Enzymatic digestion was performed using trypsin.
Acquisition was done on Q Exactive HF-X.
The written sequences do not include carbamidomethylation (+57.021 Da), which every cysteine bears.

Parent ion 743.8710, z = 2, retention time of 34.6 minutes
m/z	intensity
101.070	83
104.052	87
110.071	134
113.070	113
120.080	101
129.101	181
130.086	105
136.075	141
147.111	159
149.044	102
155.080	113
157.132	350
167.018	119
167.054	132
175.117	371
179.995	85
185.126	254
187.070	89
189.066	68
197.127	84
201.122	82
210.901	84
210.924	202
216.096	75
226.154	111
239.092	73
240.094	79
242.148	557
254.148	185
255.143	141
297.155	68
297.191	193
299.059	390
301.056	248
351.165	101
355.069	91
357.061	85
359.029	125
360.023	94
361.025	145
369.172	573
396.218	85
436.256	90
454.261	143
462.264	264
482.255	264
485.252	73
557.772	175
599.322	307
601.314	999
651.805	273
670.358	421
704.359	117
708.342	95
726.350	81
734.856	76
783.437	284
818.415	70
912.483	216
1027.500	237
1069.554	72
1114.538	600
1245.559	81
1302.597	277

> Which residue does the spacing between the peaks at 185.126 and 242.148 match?
Observed 57.022, residue mass 57.021, matched to glycine (G).

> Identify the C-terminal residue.
R (arginine).

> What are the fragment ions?
imm(M) 104.052
imm(H) 110.071
a2+ 157.132
y1+ 175.117
b2+ 185.126
int GM 189.066
int SI 201.122
b3+ 242.148
y4+ 462.264
y10++ 557.772
y5+ 599.322
y12++ 651.805
y6+ 670.358
y13++ 708.342
p-H2O++ 734.856
y7+ 783.437
y8+ 912.483
y9+ 1027.500
y10+ 1114.538
y12+ 1302.597

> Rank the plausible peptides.
ALGMSDELAHSSIR, 99%

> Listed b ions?
b2 and b3.

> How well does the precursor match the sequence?
Against the calculated m/z of 743.8696, the error is +1.9 ppm.